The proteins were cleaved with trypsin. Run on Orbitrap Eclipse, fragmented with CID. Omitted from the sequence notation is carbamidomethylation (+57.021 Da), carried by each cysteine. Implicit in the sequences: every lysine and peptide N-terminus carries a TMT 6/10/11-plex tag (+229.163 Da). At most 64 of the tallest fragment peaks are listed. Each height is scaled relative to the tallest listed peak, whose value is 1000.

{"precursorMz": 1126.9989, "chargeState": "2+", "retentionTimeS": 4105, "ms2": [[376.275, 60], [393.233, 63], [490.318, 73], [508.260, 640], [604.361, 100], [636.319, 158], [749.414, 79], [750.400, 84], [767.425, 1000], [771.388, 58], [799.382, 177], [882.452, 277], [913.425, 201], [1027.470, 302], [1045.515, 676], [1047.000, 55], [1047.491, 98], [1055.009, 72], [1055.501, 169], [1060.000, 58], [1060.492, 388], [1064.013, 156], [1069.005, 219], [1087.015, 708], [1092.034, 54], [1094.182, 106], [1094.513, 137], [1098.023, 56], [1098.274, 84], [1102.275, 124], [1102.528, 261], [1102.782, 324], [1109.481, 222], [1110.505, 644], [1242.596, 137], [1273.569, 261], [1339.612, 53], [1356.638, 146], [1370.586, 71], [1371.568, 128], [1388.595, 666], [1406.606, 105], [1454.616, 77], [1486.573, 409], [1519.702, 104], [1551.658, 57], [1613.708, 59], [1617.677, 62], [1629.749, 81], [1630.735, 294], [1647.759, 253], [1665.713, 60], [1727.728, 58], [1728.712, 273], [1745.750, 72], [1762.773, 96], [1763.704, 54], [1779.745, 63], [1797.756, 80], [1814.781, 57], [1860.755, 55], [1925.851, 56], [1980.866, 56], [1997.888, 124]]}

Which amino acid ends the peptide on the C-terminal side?
Lysine (K).

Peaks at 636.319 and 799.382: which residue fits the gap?
The gap equals 163.063 and corresponds to tyrosine (Y), which has a residue mass of 163.063.

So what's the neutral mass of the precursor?
2251.983 Da, found by subtracting 1.00728 from the m/z and multiplying the difference by 2.

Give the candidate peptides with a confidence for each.
YDQYNNT(+79.97)YDYNNK
ID confidence: 99%
Lower-ranked matches: n/a

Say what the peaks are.
376.275 = y_1; 393.233 = b_1; 490.318 = y_2; 508.260 = b_2; 604.361 = y_3; 636.319 = b_3; 749.414 = y_4-H2O; 750.400 = y_4-NH3; 767.425 = y_4; 771.388 = a_4; 799.382 = b_4; 882.452 = y_5; 913.425 = b_5; 1027.470 = b_6; 1045.515 = y_6; 1110.505 = b_7-H3PO4; 1242.596 = y_8-H3PO4; 1273.569 = b_8-H3PO4; 1356.638 = y_9-H3PO4; 1388.595 = b_9-H3PO4; 1454.616 = y_9; 1486.573 = b_9; 1519.702 = y_10-H3PO4; 1551.658 = b_10-H3PO4; 1617.677 = y_10; 1647.759 = y_11-H3PO4; 1665.713 = b_11-H3PO4; 1727.728 = y_11-H2O; 1728.712 = y_11-NH3; 1745.750 = y_11; 1762.773 = y_12-H3PO4; 1779.745 = b_12-H3PO4; 1860.755 = y_12

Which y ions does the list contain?
y1, y2, y3, y4, y5, y6, y9, y10, y11 and y12.

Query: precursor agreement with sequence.
From the calculated m/z, 1126.9987, an error of +0.2 ppm follows.

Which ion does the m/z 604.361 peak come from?
That peak, m/z 604.361, is y_3: the last 3 residues (NNK), charge 1+.

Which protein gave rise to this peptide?
Pre-mRNA-splicing regulator, putative (PF3D7_1230800, Q8I5B2), residues 350 to 362.